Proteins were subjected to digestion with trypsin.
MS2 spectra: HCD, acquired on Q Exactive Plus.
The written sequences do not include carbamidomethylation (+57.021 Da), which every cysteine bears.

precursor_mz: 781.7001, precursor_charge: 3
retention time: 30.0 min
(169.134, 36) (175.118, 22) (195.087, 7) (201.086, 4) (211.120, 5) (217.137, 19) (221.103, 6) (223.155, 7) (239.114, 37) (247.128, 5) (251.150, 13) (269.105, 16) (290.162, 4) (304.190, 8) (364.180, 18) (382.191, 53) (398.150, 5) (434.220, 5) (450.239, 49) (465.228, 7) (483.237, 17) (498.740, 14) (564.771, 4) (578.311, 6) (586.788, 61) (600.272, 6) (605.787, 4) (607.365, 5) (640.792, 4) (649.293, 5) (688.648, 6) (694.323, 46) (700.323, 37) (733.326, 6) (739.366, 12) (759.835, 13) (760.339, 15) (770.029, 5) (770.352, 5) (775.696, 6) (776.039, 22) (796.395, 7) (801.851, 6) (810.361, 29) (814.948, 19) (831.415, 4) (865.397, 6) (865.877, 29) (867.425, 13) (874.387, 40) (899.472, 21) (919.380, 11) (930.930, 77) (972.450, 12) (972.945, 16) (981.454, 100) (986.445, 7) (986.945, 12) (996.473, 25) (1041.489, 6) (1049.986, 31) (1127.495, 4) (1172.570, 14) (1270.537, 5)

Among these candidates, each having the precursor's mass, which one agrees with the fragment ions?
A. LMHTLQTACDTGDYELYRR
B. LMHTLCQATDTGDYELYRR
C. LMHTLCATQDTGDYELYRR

Select A (LMHTLQTACDTGDYELYRR).

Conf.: high, 99%
Peaks accounted for: y1 = 175.12; y4 = 607.37; y4^2 = 304.19; y6 = 899.47; y6^2 = 450.24; y9 = 1172.57; y9^2 = 586.79; y12^2 = 759.84; y13^2 = 810.36; y14^2 = 874.39; y15^2 = 930.93; y16^2 = 981.45; y17^2 = 1049.99; y17^3 = 700.32; b3 = 382.19; b4 = 483.24; y13-NH3^2 = 801.85; y14-NH3^2 = 865.88; y16-H2O^2 = 972.45; y16-NH3^2 = 972.95; b3-H2O = 364.18; b4-H2O = 465.23; b5-H2O = 578.31; a2 = 217.14; p-H2O^3 = 775.70; internal HT-CO = 211.12; internal HT-H2O = 221.10; internal HT = 239.11; internal MH = 269.11; y12^2 M+1 = 760.34